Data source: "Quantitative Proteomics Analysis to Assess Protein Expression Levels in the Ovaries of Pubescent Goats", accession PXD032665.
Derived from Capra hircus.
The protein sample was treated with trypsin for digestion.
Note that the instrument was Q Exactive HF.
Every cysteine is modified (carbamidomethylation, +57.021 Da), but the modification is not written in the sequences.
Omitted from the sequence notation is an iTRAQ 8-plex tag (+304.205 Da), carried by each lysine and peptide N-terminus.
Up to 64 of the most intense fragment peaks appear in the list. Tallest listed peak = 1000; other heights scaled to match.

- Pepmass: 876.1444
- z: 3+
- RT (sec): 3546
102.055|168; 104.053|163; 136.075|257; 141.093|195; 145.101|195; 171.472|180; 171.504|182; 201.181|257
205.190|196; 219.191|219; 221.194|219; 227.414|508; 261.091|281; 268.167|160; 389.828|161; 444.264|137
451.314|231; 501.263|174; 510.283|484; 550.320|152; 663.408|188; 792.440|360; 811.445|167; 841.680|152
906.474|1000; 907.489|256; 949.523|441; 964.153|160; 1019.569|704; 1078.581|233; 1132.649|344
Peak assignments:
451.314	y_1 +K
949.523	y_6
550.320	b_3 +GTS
663.408	b_4 +L
792.440	b_5 +E
906.474	b_6 +N
1019.569	b_7 +L
1132.649	b_8 +I
261.091	internal-ME
102.055	immonium E
104.053	immonium M
Putative IDs:
  GTSLENLIMEITAPDSQAK - fairly confident, 90%
Modifications: only the fixed ones
Elemental formula: C99[13C]14H192N28[15N]2O38S
Error: -1.2 ppm
Bonds covered: 8 of 18
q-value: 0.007
Measured neutral mass: 2625.411 Da